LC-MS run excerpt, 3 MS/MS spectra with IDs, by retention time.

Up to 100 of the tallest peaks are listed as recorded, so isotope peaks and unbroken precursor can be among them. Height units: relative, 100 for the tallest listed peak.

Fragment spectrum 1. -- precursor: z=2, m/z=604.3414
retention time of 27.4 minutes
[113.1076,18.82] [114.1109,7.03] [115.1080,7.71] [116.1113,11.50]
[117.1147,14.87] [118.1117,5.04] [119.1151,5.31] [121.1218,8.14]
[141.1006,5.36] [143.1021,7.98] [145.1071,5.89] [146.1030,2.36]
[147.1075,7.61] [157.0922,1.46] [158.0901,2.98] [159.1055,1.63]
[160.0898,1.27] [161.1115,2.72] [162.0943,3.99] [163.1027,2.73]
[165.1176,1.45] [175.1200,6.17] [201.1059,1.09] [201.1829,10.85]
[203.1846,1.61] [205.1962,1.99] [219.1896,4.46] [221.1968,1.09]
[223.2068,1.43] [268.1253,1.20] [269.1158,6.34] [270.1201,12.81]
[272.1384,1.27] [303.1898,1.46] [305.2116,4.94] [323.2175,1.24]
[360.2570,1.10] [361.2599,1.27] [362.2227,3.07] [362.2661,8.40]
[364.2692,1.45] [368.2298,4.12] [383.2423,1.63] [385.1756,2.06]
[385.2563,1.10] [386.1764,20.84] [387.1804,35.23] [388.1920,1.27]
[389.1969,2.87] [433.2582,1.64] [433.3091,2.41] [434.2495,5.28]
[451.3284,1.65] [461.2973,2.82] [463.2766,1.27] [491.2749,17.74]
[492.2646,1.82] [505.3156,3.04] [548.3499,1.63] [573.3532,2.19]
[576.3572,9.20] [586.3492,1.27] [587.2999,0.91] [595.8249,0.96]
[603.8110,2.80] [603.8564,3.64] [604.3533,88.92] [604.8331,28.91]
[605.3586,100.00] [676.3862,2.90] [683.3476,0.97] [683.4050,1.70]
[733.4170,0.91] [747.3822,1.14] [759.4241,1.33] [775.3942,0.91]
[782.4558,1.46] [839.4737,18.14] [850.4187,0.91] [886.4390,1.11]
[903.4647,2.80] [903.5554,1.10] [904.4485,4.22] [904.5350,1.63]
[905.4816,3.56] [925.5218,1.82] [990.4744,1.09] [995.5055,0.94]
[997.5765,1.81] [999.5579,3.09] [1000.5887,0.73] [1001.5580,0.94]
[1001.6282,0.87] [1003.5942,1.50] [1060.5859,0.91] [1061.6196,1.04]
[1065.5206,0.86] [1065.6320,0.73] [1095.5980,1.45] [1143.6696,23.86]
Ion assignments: 175.12: y(1), 385.26: y(3), 747.38: y(6), 461.30: b(2), 676.39: b(4), 158.09: y(1)-17, 368.23: y(3)-17, 782.46: y(7)-64, 903.46: b(6)-17, 433.31: a(2), 595.82: precursor-17^2+, 305.21: cleaved tag, 113.11: reporter ion, 114.11: reporter ion, 115.11: reporter ion, 116.11: reporter ion, 117.11: reporter ion, 118.11: reporter ion, 119.12: reporter ion, 121.12: reporter ion
Sequence: (itraq8)-GVSQM(ox)PLR
Certainty: fairly confident, 90%
Not ruled out: none in contention
Calculated mass: 1206.6697 Da; Intensity explained: 18%; Source protein: Bifunctional purine biosynthesis protein ATIC (ATIC, P31939); Species: Homo sapiens

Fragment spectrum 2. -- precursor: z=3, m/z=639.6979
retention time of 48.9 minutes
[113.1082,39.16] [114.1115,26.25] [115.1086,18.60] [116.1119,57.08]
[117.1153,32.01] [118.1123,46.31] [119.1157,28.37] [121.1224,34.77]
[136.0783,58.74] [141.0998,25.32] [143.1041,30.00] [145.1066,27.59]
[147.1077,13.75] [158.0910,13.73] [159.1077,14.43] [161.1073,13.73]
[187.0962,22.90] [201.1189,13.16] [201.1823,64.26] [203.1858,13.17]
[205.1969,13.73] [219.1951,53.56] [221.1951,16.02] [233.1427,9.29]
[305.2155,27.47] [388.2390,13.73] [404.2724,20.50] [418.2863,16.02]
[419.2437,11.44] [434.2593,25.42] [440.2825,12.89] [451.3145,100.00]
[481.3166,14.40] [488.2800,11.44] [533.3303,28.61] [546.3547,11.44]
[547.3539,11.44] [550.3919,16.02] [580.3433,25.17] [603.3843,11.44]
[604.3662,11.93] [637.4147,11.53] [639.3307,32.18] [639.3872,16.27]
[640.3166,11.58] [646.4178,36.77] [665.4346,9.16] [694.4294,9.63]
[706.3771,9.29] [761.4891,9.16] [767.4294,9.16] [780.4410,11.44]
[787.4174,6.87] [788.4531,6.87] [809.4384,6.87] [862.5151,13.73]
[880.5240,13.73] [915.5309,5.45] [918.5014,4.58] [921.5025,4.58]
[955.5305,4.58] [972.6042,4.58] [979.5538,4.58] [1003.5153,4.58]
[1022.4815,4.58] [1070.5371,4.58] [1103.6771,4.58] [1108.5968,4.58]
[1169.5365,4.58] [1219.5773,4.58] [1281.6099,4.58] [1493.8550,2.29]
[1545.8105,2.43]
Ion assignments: 451.31: y(1), 550.39: y(2), 637.41: y(3), 694.43: y(4), 434.26: b(1), 533.33: b(2), 646.42: b(3), 880.52: b(5), 921.50: y(6)-17, 862.52: b(5)-18, 305.22: cleaved tag, 113.11: reporter ion, 114.11: reporter ion, 115.11: reporter ion, 116.11: reporter ion, 117.12: reporter ion, 118.11: reporter ion, 119.12: reporter ion, 121.12: reporter ion
Sequence: (itraq8)-EVIFSVEDGSVK(itraq8)
Certainty: confident, 99%
Not ruled out: none in contention
Calculated mass: 1916.0716 Da; Intensity explained: 43%; Source protein: Echinoderm microtubule-associated protein-like 2 (EML2, O95834); Species: Homo sapiens

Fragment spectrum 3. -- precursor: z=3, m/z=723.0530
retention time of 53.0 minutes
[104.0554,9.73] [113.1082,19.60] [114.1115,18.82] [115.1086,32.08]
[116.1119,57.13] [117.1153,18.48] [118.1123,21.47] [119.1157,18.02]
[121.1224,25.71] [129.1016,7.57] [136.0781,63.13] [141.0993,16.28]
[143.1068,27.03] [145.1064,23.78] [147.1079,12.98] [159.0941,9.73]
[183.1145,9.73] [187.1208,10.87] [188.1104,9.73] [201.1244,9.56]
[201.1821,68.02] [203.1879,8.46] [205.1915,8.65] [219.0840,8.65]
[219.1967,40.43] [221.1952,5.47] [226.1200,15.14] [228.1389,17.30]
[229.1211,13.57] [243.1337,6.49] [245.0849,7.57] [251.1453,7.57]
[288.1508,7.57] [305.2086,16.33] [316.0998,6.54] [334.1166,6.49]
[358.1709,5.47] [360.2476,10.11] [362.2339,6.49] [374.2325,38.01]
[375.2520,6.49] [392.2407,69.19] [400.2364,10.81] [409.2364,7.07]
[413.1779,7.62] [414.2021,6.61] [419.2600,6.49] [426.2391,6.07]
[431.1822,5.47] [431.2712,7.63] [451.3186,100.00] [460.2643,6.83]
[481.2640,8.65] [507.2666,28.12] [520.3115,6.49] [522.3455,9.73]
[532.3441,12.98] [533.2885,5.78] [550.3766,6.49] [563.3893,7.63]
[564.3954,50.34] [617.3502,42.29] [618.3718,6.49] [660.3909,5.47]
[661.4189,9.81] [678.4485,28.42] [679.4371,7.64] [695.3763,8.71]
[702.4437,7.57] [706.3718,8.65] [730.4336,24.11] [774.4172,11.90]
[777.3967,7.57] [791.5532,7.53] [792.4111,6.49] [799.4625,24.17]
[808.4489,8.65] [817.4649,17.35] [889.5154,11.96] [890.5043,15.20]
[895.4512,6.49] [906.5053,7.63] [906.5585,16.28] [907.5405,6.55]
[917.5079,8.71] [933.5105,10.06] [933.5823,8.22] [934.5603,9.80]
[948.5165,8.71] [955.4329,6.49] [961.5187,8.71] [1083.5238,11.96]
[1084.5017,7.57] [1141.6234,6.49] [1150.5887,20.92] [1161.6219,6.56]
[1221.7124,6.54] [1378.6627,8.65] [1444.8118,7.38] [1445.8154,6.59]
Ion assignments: 451.32: y(1), 564.40: y(2), 679.44: y(3), 808.45: y(4), 1141.62: y(7), 392.24: b(1), 507.27: b(2), 792.41: b(5), 1083.52: b(8), 661.42: y(3)-18, 136.08: imm. Y, 305.21: cleaved tag, 113.11: reporter ion, 114.11: reporter ion, 115.11: reporter ion, 116.11: reporter ion, 117.12: reporter ion, 118.11: reporter ion, 119.12: reporter ion, 121.12: reporter ion
Sequence: (itraq8)-SDPTSYAGYIEDLK(itraq8)
Certainty: confident, 99%
Not ruled out: none in contention
Calculated mass: 2166.1306 Da; Intensity explained: 38%; Source protein: Sodium/potassium-transporting ATPase subunit beta-3 (ATP1B3, P54709); Species: Homo sapiens

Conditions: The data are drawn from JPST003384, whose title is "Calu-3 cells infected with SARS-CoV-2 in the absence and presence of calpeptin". Organism: Homo sapiens. Recorded for this sample: strain: Calu-3; material: cells. Proteins were cut into peptides with trypsin. Spectrometer: TripleTOF 5600.